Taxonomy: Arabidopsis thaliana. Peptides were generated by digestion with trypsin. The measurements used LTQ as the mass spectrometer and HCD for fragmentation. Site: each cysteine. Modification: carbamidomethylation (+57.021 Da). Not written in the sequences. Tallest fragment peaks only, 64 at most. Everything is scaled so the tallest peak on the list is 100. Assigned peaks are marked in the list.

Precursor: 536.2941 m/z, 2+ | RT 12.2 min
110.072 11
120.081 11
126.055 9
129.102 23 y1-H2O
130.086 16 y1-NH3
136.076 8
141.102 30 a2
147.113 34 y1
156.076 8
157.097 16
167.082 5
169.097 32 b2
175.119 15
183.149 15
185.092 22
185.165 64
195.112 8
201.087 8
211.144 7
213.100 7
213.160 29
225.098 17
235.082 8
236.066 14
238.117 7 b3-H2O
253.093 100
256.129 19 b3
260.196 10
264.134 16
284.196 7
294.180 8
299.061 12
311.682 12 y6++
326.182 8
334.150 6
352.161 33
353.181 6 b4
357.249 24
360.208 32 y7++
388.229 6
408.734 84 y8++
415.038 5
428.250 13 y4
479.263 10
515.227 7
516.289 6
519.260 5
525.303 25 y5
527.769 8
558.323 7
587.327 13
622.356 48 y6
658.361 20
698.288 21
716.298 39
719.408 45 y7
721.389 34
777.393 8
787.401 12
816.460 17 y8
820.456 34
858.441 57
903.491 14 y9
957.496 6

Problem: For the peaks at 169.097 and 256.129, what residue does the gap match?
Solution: Peak-to-peak difference 87.032; matches serine (S), residue mass 87.032.

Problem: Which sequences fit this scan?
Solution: APSPPPPPPSK (0.99)
Likely also present: IVAEAAQAAAR (2+, m/z 535.80): 175.119 = y1, 213.160 = b2, 284.196 = b3, 388.229 = y4, 516.289 = y5, 587.327 = y6, 658.361 = y7, 787.401 = y8, 858.441 = y9